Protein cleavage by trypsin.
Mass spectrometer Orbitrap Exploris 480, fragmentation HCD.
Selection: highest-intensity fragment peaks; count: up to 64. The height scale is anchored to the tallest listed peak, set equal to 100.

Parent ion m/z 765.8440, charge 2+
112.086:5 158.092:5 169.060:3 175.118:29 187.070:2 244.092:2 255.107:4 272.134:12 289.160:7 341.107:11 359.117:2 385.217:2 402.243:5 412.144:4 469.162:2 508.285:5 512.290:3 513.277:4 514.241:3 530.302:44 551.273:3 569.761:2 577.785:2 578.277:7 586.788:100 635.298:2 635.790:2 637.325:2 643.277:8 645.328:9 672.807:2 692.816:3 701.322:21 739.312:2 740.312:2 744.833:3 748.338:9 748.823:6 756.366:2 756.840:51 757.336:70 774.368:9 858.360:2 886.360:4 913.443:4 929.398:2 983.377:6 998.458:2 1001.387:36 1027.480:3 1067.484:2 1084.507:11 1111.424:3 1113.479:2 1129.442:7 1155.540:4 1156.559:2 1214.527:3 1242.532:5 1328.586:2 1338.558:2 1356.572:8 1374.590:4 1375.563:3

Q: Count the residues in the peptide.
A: The peptide is 14 residues long.

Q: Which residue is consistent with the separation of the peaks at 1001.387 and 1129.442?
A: For a gap of 128.055, the match is glutamine (Q), with residue mass 128.059.

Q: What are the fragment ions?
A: y1 +R (175.118); y2 +N (289.160); y3 +I (402.243); y4 +Q (530.302); y5 +D (645.328); y6 +E (774.368); y9^2 +GNR (551.273); y10^2 +A (586.788); y12^2 +GD (672.807); y13^2 +G (701.322); b2 +EG (187.070); b3 +G (244.092); b4 +D (359.117); b9 (886.360); b10 +D (1001.387); b11 +Q (1129.442); b12 +I (1242.532); b13 +N (1356.572); y1-NH3 (158.092); y2-NH3 (272.134); y3-NH3 (385.217); y4-H2O (512.290); y4-NH3 (513.277); y6-H2O (756.366); y7-NH3 (913.443); y8-NH3 (1027.480); y9-NH3 (1084.507); y10-NH3 (1155.540); y10-H2O^2 (577.785); y10-NH3^2 (578.277); y11-H2O^2 (635.298); y11-NH3^2 (635.790); y13-NH3^2 (692.816); b2-H2O (169.060); b4-H2O (341.107); b5-H2O (412.144); b6-H2O (469.162); b8-H2O (739.312); b10-H2O (983.377); b11-H2O (1111.424); b13-H2O (1338.558); a9 (858.360); a12 (1214.527); p-H2O^2 (756.840); p-NH3^2 (757.336); imm R-NH3 (112.086)

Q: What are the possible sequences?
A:
1. EGGDAGNREDQINR: 99%

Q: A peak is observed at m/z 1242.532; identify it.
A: m/z 1242.532 is identified as b12, representing the first 12 residues (EGGDAGNREDQI), charge 1+.

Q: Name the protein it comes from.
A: Large ribosomal subunit protein uL30 (RPL7, P18124), residues 229 to 242.